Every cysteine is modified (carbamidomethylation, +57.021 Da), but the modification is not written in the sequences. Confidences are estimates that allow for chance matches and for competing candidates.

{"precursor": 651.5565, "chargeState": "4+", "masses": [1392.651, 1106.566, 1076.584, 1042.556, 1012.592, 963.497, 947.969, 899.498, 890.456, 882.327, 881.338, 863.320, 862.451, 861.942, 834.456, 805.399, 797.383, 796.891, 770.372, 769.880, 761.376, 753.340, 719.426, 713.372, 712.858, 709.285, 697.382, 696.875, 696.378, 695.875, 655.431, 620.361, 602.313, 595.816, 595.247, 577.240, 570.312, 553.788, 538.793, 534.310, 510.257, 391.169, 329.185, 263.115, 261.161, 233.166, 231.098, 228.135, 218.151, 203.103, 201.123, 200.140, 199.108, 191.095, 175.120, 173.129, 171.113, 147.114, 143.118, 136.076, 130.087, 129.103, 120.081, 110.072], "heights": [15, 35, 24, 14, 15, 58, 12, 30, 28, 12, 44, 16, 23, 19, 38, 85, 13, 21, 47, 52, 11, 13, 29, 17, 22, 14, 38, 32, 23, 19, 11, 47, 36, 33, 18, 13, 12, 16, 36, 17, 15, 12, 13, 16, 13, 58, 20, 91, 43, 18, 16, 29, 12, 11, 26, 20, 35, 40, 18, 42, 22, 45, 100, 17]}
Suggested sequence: [Carbamyl]-THQGENNGLANSIRDSLNEYEAK (very low)
Marked peaks: 110.072 -> imm H; 129.103 -> y1-H2O+; 130.087 -> y1-NH3+; 136.076 -> imm Y; 147.114 -> y1+; 200.140 -> y2-H2O+; 201.123 -> y2-NH3+; 218.151 -> y2+; 329.185 -> y3-H2O+; 510.257 -> y4+; 712.858 -> y12++; 753.340 -> y6+; 769.880 -> y13++; 796.891 -> y14-NH3++; 805.399 -> y14++; 861.942 -> y15++; 862.451 -> y15++ M+1; 890.456 -> y16++

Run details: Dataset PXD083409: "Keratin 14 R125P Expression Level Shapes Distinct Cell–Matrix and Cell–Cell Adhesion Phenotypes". The analysed material came from Homo sapiens. The sample: material: integrin adhesion complexes from keratinocytes; time: 72 h culture; extract: DTBP-crosslinked integrin adhesion complex isolation, in-gel trypsin digestion. Digestion: trypsin. The instrument in this experiment was Q Exactive HF.